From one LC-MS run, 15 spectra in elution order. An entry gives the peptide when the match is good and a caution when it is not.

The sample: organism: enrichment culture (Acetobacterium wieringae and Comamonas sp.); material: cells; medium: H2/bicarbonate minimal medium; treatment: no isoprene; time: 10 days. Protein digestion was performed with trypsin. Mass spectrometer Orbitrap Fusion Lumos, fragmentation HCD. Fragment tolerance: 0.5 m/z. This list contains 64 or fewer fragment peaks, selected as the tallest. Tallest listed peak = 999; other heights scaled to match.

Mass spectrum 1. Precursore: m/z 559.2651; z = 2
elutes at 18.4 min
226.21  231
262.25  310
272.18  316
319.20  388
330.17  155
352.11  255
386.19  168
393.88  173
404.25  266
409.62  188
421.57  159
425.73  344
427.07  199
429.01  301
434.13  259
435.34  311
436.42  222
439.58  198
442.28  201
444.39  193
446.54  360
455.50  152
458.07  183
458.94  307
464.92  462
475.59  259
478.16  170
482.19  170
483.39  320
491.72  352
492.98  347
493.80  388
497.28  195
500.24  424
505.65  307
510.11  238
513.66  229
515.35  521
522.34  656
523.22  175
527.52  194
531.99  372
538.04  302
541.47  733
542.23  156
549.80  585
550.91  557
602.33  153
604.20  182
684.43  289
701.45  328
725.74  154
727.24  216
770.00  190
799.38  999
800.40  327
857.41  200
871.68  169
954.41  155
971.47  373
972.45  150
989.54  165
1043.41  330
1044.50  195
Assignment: RNDQAVN(deam)GDK
Probability: 0.95
Monoisotopic mass: 1116.5160 Da
Assigned peaks: 262.25 -> y2+, 319.20 -> y3+, 386.19 -> b3+, 434.13 -> y4+, 497.28 -> b4-NH3+, 604.20 -> y6+, 684.43 -> b6+, 799.38 -> b7+, 800.40 -> b7+ iso1, 954.41 -> b9-NH3+, 971.47 -> b9+, 972.45 -> b9+ iso1

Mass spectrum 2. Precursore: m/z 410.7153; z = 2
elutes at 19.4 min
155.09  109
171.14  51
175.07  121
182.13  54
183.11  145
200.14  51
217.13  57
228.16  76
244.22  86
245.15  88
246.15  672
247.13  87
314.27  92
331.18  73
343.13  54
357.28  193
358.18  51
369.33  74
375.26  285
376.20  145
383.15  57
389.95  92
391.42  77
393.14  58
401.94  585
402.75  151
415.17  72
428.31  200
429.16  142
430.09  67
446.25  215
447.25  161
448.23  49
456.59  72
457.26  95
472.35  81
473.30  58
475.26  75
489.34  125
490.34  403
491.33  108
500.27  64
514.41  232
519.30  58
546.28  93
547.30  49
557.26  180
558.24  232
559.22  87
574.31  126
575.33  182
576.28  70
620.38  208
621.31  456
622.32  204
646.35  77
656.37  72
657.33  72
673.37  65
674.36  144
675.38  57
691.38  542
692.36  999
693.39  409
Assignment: KAMN(deam)EVK
Probability: 0.99
Monoisotopic mass: 819.4160 Da
Assigned peaks: 182.13 -> b2-H2O+, 183.11 -> b2-NH3+, 200.14 -> b2+, 228.16 -> y2-H2O+, 246.15 -> y2+, 314.27 -> b3-NH3+, 331.18 -> b3+, 357.28 -> y3-H2O+, 375.26 -> y3+, 401.94 -> prec-H2O++, 428.31 -> b4-H2O+, 446.25 -> b4+, 490.34 -> y4+, 491.33 -> y4+ iso1, 557.26 -> b5-H2O+, 558.24 -> b5-NH3+, 559.22 -> b5-NH3+ iso1, 575.33 -> b5+, 576.28 -> b5+ iso1, 621.31 -> y5+, 622.32 -> y5+ iso1, 646.35 -> a6+, 656.37 -> b6-H2O+, 674.36 -> b6+, 692.36 -> y6+, 693.39 -> y6+ iso1

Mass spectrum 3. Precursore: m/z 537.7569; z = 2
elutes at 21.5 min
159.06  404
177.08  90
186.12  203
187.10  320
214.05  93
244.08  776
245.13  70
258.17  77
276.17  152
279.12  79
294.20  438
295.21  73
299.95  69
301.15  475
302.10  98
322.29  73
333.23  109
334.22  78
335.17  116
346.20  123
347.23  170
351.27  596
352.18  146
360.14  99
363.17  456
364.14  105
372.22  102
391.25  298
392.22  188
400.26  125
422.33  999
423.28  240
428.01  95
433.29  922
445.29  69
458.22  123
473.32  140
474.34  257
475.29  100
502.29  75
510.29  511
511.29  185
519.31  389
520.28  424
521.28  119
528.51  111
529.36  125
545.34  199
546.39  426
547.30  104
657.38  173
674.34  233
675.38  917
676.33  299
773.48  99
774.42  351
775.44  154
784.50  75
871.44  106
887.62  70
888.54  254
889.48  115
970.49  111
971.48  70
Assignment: DANVEAQAQ(deam)K
Probability: 0.95
Monoisotopic mass: 1073.4989 Da
Assigned peaks: 159.06 -> a2+, 187.10 -> b2+, 258.17 -> y2-H2O+, 276.17 -> y2+, 301.15 -> b3+, 347.23 -> y3+, 372.22 -> a4+, 400.26 -> b4+, 458.22 -> y4-NH3+, 475.29 -> y4+, 546.39 -> y5+, 547.30 -> y5+ iso1, 657.38 -> y6-H2O+, 675.38 -> y6+, 676.33 -> y6+ iso1, 774.42 -> y7+, 775.44 -> y7+ iso1, 871.44 -> y8-NH3+, 888.54 -> y8+, 889.48 -> y8+ iso1

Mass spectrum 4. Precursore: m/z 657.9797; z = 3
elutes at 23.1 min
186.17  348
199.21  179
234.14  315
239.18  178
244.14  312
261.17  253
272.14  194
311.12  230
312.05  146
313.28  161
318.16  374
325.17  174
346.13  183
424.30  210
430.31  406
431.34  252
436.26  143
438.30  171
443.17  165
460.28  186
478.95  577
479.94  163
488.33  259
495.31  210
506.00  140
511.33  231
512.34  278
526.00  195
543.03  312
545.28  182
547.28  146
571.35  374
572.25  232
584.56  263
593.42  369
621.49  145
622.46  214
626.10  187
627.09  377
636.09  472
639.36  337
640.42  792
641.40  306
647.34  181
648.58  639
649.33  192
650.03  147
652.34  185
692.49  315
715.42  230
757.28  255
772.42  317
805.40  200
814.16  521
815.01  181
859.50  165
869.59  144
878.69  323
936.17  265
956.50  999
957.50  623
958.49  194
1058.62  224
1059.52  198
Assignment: TN(deam)ENEIEGKPSGPASAQNK
Probability: 0.60
Other possibilities: TNEN(deam)EIEGKPSGPASAQNK - 0.30
Assigned peaks (best match): 261.17 -> y2+, 318.16 -> a3+, 346.13 -> b3+, 430.31 -> y9++, 443.17 -> b4-NH3+ or y4-NH3+, 460.28 -> y4+, 478.95 -> y10++, 543.03 -> y11++, 547.28 -> y5+, 571.35 -> y12++, 636.09 -> y13++, 652.34 -> prec-H2O+++, 692.49 -> y14++, 715.42 -> y7+, 757.28 -> y15++ or b15++, 772.42 -> y8+, 814.16 -> y16++, 859.50 -> y9+, 878.69 -> y17++, 936.17 -> y18++, 956.50 -> y10+, 957.50 -> y10+ iso1

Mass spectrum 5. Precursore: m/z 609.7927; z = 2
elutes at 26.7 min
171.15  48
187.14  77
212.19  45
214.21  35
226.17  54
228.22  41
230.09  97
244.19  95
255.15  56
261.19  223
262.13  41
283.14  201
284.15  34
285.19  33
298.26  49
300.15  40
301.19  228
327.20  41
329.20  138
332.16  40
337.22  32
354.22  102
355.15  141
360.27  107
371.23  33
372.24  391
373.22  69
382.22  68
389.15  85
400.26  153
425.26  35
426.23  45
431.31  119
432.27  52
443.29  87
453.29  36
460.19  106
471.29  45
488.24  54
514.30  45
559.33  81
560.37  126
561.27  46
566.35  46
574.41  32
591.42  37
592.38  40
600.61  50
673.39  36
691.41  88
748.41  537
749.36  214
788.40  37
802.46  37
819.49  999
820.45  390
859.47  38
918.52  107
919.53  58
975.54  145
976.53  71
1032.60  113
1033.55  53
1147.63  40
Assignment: AN(deam)GGVAGMEAVNK
Probability: 0.99
Monoisotopic mass: 1217.5710 Da
Assigned peaks: 187.14 -> b2+, 226.17 -> b3-H2O+, 244.19 -> b3+, 261.19 -> y2+, 283.14 -> b4-H2O+, 301.19 -> b4+, 360.27 -> y3+, 372.24 -> a5+, 382.22 -> b5-H2O+, 400.26 -> b5+, 431.31 -> y4+, 443.29 -> a6+, 453.29 -> b6-H2O+, 471.29 -> b6+, 560.37 -> y5+, 561.27 -> y5+ iso1, 574.41 -> y12++, 673.39 -> y6-H2O+, 691.41 -> y6+, 748.41 -> y7+, 749.36 -> y7+ iso1, 788.40 -> b9+, 802.46 -> y8-NH3+, 819.49 -> y8+, 820.45 -> y8+ iso1, 859.47 -> b10+, 918.52 -> y9+, 919.53 -> y9+ iso1, 975.54 -> y10+, 976.53 -> y10+ iso1, 1032.60 -> y11+, 1033.55 -> y11+ iso1, 1147.63 -> y12+

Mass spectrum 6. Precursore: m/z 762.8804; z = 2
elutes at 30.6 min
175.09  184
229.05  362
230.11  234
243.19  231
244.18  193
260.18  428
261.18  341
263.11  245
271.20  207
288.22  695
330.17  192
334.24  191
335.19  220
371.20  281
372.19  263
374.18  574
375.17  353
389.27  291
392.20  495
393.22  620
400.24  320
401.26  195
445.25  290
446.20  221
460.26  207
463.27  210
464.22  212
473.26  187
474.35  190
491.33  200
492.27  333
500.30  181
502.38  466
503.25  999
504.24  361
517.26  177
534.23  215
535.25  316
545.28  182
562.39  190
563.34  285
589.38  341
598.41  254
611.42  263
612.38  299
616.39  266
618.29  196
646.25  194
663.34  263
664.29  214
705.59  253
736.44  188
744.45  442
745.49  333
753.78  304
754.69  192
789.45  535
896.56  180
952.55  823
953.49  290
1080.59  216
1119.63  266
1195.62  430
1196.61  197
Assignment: N(deam)TIDKYTVEGDLR
Probability: 0.95
Monoisotopic mass: 1523.7468 Da
Assigned peaks: 175.09 -> y1+, 271.20 -> y2-NH3+, 288.22 -> y2+, 330.17 -> b3+, 445.25 -> b4+, 460.26 -> y4+, 545.28 -> a5+, 589.38 -> y5+, 598.41 -> y10++, 705.59 -> y12++, 736.44 -> b6+, 753.78 -> prec-H2O++, 789.45 -> y7+, 952.55 -> y8+, 953.49 -> y8+ iso1, 1080.59 -> y9+, 1195.62 -> y10+, 1196.61 -> y10+ iso1

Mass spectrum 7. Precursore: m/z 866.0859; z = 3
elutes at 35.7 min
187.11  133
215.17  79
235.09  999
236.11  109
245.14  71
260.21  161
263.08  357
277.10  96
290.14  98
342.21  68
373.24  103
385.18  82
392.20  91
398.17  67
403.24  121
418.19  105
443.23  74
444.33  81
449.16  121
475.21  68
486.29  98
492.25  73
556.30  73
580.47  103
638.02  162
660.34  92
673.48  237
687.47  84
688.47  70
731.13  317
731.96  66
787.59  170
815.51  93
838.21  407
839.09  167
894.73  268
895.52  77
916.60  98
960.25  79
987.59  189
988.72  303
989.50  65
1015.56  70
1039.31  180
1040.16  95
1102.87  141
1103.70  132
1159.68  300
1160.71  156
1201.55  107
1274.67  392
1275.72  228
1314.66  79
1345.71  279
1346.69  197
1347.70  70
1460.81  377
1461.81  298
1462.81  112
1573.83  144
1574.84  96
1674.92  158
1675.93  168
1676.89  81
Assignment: DFEGATGMITIDAN(deam)GDATKNEAIIK
Probability: 0.98
Monoisotopic mass: 2595.2374 Da
Assigned peaks: 187.11 -> y3++, 235.09 -> a2+, 245.14 -> b2-H2O+, 260.21 -> y2+, 263.08 -> b2+, 373.24 -> y3+, 392.20 -> b3+, 444.33 -> y4+, 449.16 -> b4+, 492.25 -> a5+, 556.30 -> y5-NH3+, 580.47 -> y11++, 638.02 -> y12++, 660.34 -> b7-H2O+, 673.48 -> y13++, 687.47 -> y6+, 731.13 -> y14++, 787.59 -> y15++, 815.51 -> y7+, 838.21 -> y16++, 894.73 -> y17++, 916.60 -> y8+, 960.25 -> y18++, 987.59 -> y9+, 988.72 -> y19++, 1039.31 -> y20++, 1159.68 -> y11+, 1160.71 -> y11+ iso1, 1274.67 -> y12+, 1275.72 -> y12+ iso1, 1345.71 -> y13+, 1346.69 -> y13+ iso1, 1460.81 -> y14+, 1461.81 -> y14+ iso1, 1573.83 -> y15+, 1574.84 -> y15+ iso1, 1674.92 -> y16+, 1675.93 -> y16+ iso1

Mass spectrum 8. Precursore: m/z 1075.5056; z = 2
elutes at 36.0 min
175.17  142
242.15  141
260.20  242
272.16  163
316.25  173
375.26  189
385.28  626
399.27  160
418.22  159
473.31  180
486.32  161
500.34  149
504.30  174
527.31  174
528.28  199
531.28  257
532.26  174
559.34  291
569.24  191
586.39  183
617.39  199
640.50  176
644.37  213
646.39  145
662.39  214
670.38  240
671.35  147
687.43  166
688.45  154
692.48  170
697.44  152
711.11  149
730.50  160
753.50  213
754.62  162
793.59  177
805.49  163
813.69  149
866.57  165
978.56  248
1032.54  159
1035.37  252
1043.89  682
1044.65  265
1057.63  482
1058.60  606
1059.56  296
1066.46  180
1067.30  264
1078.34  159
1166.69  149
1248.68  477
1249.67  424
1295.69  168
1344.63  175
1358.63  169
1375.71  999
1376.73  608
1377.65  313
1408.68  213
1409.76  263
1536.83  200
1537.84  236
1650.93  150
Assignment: ASQMIMIPGGFSAGDQPNGSGK
Probability: 0.75
Assigned peaks: 418.22 -> b4+, 531.28 -> b5+, 559.34 -> y6+, 644.37 -> b6-H2O+, 662.39 -> b6+, 670.38 -> y7-NH3+, 687.43 -> y7+, 1066.46 -> prec-H2O++, 1358.63 -> y15-NH3+, 1375.71 -> y15+, 1376.73 -> y15+ iso1

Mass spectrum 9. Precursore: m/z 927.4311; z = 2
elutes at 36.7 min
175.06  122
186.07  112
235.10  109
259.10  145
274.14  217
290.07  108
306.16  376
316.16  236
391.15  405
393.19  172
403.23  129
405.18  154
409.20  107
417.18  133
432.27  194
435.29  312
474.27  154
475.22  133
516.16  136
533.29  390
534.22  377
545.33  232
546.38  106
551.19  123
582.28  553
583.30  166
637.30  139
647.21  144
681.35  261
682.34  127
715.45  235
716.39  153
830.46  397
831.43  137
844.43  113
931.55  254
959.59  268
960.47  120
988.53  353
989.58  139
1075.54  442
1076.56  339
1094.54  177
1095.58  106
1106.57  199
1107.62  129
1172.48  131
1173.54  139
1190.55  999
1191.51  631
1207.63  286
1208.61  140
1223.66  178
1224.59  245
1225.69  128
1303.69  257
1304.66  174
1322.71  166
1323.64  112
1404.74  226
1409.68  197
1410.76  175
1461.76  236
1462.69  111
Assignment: (carb)-VYSGTIDSGSYVFNSSK
Probability: 0.85
Monoisotopic mass: 1852.8479 Da
Assigned peaks: 306.16 -> b2+, 393.19 -> b3+, 432.27 -> b4-H2O+, 435.29 -> y4+, 533.29 -> b5-H2O+, 551.19 -> b5+, 582.28 -> y5+, 583.30 -> y5+ iso1, 681.35 -> y6+, 682.34 -> y6+ iso1, 844.43 -> y7+, 931.55 -> y8+, 988.53 -> y9+, 989.58 -> y9+ iso1, 1075.54 -> y10+, 1076.56 -> y10+ iso1, 1173.54 -> b11+, 1190.55 -> y11+, 1191.51 -> y11+ iso1, 1303.69 -> y12+, 1304.66 -> y12+ iso1, 1404.74 -> y13+, 1461.76 -> y14+, 1462.69 -> y14+ iso1

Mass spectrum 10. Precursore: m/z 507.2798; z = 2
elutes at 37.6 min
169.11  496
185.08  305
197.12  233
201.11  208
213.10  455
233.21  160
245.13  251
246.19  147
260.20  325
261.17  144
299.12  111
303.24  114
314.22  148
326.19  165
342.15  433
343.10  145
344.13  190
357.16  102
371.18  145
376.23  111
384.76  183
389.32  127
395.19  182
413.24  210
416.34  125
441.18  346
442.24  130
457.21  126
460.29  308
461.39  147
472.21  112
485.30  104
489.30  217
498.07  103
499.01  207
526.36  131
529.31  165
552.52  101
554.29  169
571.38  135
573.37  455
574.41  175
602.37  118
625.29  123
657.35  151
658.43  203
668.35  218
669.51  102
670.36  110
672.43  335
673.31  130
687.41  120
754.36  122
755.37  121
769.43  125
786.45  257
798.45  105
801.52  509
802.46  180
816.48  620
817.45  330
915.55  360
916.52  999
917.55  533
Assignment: PDEVLAELK
Probability: 0.99
Monoisotopic mass: 1012.5441 Da
Assigned peaks: 185.08 -> a2+, 213.10 -> b2+, 260.20 -> y2+, 314.22 -> a3+, 342.15 -> b3+, 389.32 -> y3+, 413.24 -> a4+, 441.18 -> b4+, 460.29 -> y4+, 554.29 -> b5+, 573.37 -> y5+, 574.41 -> y5+ iso1, 625.29 -> b6+, 672.43 -> y6+, 673.31 -> y6+ iso1, 754.36 -> b7+, 801.52 -> y7+, 802.46 -> y7+ iso1, 916.52 -> y8+, 917.55 -> y8+ iso1

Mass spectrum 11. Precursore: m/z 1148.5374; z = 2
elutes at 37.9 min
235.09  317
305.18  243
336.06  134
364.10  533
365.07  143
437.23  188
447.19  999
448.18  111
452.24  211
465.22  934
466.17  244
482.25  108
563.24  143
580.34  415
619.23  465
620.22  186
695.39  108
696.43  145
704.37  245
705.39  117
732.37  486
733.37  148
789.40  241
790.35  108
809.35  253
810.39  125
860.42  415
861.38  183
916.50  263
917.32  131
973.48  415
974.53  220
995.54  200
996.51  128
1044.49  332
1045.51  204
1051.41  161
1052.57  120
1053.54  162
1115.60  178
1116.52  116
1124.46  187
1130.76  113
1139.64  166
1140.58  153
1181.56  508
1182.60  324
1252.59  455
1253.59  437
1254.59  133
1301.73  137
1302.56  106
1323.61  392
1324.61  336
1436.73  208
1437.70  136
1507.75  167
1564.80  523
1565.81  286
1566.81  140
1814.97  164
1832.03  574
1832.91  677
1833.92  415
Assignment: HN(-nh3)ETPGLGALAAGEWNDQFTGK
Probability: 0.70
Assigned peaks: 235.09 -> b2+, 305.18 -> y3+, 336.06 -> a3+, 364.10 -> b3+, 365.07 -> b3+ iso1, 437.23 -> a4+, 447.19 -> b4-H2O+, 452.24 -> y4+, 465.22 -> b4+, 466.17 -> b4+ iso1, 563.24 -> y5-NH3+, 580.34 -> y5+, 619.23 -> b6+, 620.22 -> b6+ iso1, 695.39 -> y6+, 704.37 -> a7+, 732.37 -> b7+, 733.37 -> b7+ iso1, 789.40 -> b8+, 790.35 -> b8+ iso1, 809.35 -> y7+, 810.39 -> y7+ iso1, 860.42 -> b9+, 861.38 -> b9+ iso1, 916.50 -> y18++, 973.48 -> b10+, 974.53 -> b10+ iso1, 995.54 -> y8+, 996.51 -> y8+ iso1, 1044.49 -> b11+, 1045.51 -> b11+ iso1, 1115.60 -> b12+, 1116.52 -> b12+ iso1, 1124.46 -> y9+, 1139.64 -> prec-H2O++, 1181.56 -> y10+, 1182.60 -> y10+ iso1, 1252.59 -> y11+, 1253.59 -> y11+ iso1, 1301.73 -> b14+, 1302.56 -> b14+ iso1, 1323.61 -> y12+, 1324.61 -> y12+ iso1, 1436.73 -> y13+, 1437.70 -> y13+ iso1, 1507.75 -> y14+, 1564.80 -> y15+, 1565.81 -> y15+ iso1, 1814.97 -> y18-NH3+, 1832.03 -> y18+, 1832.91 -> y18+ iso1

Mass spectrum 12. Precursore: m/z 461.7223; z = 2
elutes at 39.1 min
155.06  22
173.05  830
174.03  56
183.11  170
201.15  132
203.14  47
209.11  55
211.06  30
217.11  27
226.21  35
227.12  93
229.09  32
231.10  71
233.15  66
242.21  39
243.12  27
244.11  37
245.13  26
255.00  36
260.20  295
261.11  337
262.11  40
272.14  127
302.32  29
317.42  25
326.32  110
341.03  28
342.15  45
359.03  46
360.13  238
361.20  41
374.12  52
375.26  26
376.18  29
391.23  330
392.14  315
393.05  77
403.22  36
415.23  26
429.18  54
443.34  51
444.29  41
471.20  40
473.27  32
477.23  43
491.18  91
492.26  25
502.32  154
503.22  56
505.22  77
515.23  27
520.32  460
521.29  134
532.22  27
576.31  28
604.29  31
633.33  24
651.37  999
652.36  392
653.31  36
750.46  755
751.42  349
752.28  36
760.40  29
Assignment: (carb)-EVMEMLK
Probability: 0.90
Monoisotopic mass: 921.4300 Da
Assigned peaks: 173.05 -> b1+, 242.21 -> y2-H2O+, 244.11 -> a2+, 260.20 -> y2+, 261.11 -> y4++, 272.14 -> b2+, 326.32 -> y5++, 391.23 -> y3+, 403.22 -> b3+, 502.32 -> y4-H2O+, 520.32 -> y4+, 521.29 -> y4+ iso1, 532.22 -> b4+, 633.33 -> y5-H2O+, 651.37 -> y5+, 652.36 -> y5+ iso1, 750.46 -> y6+, 751.42 -> y6+ iso1

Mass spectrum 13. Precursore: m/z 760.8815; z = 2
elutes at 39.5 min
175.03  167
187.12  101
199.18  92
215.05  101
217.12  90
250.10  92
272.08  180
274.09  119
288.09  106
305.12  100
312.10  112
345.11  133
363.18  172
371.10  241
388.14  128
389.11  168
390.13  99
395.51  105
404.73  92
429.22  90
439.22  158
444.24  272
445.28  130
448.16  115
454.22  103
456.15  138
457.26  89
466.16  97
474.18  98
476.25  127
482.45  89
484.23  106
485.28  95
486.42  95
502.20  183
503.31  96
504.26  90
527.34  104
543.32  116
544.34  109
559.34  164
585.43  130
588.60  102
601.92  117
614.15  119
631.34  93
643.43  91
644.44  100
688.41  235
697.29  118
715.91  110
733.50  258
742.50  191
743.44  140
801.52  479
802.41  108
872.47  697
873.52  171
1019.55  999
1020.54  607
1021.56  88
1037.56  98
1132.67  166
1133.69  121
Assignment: GDDTLFALEDGIVR
Probability: 0.99
Monoisotopic mass: 1519.7518 Da
Assigned peaks: 175.03 -> y1+, 274.09 -> y2+, 288.09 -> b3+, 371.10 -> b4-H2O+, 389.11 -> b4+, 444.24 -> y4+, 474.18 -> a5+, 484.23 -> b5-H2O+, 502.20 -> b5+, 559.34 -> y5+, 631.34 -> b6-H2O+, 688.41 -> y6+, 801.52 -> y7+, 802.41 -> y7+ iso1, 872.47 -> y8+, 873.52 -> y8+ iso1, 1019.55 -> y9+, 1020.54 -> y9+ iso1, 1132.67 -> y10+, 1133.69 -> y10+ iso1

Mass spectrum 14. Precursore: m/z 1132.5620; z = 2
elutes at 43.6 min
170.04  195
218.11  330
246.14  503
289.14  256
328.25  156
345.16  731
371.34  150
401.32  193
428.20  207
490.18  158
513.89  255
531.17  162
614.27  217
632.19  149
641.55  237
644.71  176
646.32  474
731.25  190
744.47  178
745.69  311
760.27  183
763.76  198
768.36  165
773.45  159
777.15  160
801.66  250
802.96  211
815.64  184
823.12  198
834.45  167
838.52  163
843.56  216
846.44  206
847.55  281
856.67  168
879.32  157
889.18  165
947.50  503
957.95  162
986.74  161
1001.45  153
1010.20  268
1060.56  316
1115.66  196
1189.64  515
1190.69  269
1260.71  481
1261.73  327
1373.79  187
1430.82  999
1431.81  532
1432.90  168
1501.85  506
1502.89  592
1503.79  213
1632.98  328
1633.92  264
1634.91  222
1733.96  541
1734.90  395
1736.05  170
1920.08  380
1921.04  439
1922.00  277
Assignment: NMVN(deam)ATMAGLAELTTVEEVAAK
Probability: 0.95
Monoisotopic mass: 2263.1076 Da
Assigned peaks: 218.11 -> a2+ or y2+, 246.14 -> b2+, 289.14 -> y3+, 328.25 -> b3-NH3+, 345.16 -> b3+, 371.34 -> y4-NH3+, 531.17 -> b5+, 614.27 -> b6-H2O+, 632.19 -> b6+, 646.32 -> y6+, 834.45 -> b8+, 846.44 -> y8+, 947.50 -> y9+, 1010.20 -> y20++, 1060.56 -> y10+, 1189.64 -> y11+, 1190.69 -> y11+ iso1, 1260.71 -> y12+, 1261.73 -> y12+ iso1, 1373.79 -> y13+, 1430.82 -> y14+, 1431.81 -> y14+ iso1, 1501.85 -> y15+, 1502.89 -> y15+ iso1, 1632.98 -> y16+, 1633.92 -> y16+ iso1, 1733.96 -> y17+, 1734.90 -> y17+ iso1, 1920.08 -> y19+, 1921.04 -> y19+ iso1

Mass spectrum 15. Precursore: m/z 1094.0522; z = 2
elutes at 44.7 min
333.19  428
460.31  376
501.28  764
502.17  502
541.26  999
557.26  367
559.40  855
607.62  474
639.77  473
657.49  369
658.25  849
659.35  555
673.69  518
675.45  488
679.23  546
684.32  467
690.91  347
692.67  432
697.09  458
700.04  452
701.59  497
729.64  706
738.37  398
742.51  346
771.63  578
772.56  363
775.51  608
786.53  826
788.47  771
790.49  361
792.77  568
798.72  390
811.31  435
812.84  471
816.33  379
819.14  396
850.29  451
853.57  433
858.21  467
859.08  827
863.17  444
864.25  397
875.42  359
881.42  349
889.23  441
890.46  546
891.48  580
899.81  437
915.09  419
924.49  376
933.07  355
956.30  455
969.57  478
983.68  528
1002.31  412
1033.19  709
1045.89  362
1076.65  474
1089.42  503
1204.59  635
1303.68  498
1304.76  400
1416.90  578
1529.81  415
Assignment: (carb)-TVDTVVLLVDSSEGPMPQTR
Probability: 0.85
Monoisotopic mass: 2186.0889 Da
Assigned peaks: 460.31 -> b4+, 501.28 -> y4+, 559.40 -> b5+, 658.25 -> b6+, 729.64 -> y6+, 771.63 -> b7+, 772.56 -> b7+ iso1, 786.53 -> y7+, 915.09 -> y17++, 983.68 -> b9+, 1089.42 -> y10+, 1204.59 -> y11+, 1303.68 -> y12+, 1304.76 -> y12+ iso1, 1416.90 -> y13+, 1529.81 -> y14+